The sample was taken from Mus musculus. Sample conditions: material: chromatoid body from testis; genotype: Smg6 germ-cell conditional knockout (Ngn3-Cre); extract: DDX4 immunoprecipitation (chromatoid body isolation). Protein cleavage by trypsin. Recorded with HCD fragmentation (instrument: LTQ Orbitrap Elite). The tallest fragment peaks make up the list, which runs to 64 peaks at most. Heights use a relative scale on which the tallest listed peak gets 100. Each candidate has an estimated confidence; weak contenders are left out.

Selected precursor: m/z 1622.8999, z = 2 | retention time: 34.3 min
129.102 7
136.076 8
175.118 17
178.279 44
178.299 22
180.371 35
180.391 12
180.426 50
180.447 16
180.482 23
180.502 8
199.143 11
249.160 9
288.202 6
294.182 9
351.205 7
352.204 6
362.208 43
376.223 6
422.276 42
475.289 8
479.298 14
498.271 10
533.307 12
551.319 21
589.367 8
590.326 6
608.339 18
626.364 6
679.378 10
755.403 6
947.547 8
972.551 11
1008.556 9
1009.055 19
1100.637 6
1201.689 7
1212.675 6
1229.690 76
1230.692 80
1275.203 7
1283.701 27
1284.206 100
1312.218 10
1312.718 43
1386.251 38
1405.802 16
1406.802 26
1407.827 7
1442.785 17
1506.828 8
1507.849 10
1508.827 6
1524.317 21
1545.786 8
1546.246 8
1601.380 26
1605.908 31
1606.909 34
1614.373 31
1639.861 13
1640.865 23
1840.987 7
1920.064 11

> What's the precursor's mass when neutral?
Using (m/z − 1.00728) × 2, the mass is 3243.785 Da.

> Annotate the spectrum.
imm Y (136.076), y1 (175.118), b2 (199.143), y2 (288.202), internal-PPV (294.182), b3 (362.208), internal-VYI (376.223), internal-PPVK (422.276), b4 (475.289), internal-PPVKE (551.319), y5 (589.367), b6 (679.378), y9 (947.547), b9 (972.551), y19++ (1008.556), y19++ 13C (1009.055), b10 (1100.637), a11 (1201.689), b11-NH3 (1212.675), b11 (1229.690), b11 13C (1230.692), y24-NH3++ (1275.203), y24++ (1283.701), y25++ (1312.218), y13 (1405.802), y13 13C (1406.802), y14 (1506.828), y15 (1605.908), y15 13C (1606.909), parent-NH3++ (1614.373), b15 (1639.861), b15 13C (1640.865)

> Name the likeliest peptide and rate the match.
#1 VVYIFGPPVKEPPTDVTPTFLTTGVLSTLR, firm

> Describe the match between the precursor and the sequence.
Referenced to the computed m/z of 1622.8970, the error is +1.8 ppm.

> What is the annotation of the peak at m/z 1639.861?
m/z 1639.861 is due to b15, that is, the first 15 residues (VVYIFGPPVKEPPTD), charge 1+.